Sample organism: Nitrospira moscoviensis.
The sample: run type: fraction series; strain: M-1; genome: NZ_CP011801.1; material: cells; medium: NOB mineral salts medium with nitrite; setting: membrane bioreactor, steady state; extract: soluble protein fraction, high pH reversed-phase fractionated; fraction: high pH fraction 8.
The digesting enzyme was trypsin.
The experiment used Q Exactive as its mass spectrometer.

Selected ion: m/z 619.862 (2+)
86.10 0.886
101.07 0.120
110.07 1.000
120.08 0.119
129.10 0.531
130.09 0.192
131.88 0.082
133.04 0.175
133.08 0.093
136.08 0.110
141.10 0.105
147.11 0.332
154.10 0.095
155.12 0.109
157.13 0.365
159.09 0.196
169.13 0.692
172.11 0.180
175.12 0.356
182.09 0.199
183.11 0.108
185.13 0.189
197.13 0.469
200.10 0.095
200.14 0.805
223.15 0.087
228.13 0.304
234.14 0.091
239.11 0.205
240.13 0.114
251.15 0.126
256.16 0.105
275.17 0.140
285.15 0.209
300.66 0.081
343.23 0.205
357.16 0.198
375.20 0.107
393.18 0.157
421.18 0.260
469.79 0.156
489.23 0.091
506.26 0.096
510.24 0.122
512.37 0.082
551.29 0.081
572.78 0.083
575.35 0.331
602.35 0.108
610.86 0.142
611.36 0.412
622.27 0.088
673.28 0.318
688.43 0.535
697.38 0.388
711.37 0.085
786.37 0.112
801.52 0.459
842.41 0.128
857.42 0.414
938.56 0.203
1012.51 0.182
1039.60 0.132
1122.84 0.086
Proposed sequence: QATHLLSTLVR (near certain)
Theoretical neutral mass: 1237.7143 Da
Cleavages seen: 6 of 10
Source protein: histidine kinase (NITMOv2_0513, A0A0K2G7X2)
Residues: 321-331
Species: Nitrospira moscoviensis
Matched peaks: 86.10 L/I immonium | 101.07 a1 | 110.07 H immonium | 172.11 a2 | 175.12 y1 | 182.09 b2-H2O | 200.10 b2 | 421.18 b4-NH3 | 469.79 y8(2+) | 551.29 b5 | 575.35 y5 | 610.86 precursor-H2O(2+) | 611.36 precursor-NH3(2+) | 688.43 y6 | 801.52 y7 | 938.56 y8